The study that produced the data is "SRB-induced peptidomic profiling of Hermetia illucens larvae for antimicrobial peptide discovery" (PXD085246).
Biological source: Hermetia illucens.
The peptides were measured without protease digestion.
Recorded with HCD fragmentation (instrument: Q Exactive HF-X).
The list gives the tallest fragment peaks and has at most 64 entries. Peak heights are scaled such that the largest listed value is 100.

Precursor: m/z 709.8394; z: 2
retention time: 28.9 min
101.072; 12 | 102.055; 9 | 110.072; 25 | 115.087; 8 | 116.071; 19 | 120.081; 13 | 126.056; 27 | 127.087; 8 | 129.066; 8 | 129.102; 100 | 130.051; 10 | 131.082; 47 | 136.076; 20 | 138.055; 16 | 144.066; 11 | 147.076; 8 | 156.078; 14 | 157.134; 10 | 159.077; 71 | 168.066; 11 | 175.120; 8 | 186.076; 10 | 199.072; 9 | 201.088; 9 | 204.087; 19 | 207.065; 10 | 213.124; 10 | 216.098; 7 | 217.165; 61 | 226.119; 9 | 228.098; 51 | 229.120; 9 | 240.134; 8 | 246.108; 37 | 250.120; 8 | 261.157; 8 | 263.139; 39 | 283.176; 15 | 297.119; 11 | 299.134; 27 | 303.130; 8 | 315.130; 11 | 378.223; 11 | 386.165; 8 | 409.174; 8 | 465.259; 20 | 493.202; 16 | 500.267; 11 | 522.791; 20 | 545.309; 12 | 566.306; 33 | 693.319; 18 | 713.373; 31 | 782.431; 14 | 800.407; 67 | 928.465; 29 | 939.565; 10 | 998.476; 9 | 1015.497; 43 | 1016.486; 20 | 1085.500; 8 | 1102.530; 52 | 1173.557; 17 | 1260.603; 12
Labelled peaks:
378.22  y3 +GFR-[Amidated]
465.26  y4 +S
566.31  y5 +T
713.37  y6 +F
800.41  y7 +S
928.47  y8 +Q
1015.50  y9 +S
1102.53  y10 +S
1173.56  y11 +A
1260.60  y12 +S
159.08  b2 +SA
246.11  b3 +S
998.48  y9-17
1085.50  y10-17
228.10  b3-18
299.13  b4-18
386.17  b5-18
131.08  a2
216.10  int SQ
303.13  int SSQ
101.07  immonium Q
120.08  immonium F
First choice: SASASSQSFTSGFR-[Amidated] (confidence 0.99)
Modified residues: amidation on the C-terminus | Calculated mass: 1417.6586 Da | Error: +4.0 ppm | Share of listed intensity explained: 47% | Cleavages seen: 10 of 13 | From protein: Uncharacterized protein (HERILL_LOCUS5160, A0A7R8UJN7) | Protein positions: 70-83 | Residues whose order the peaks leave open: S1-A2, G12-R14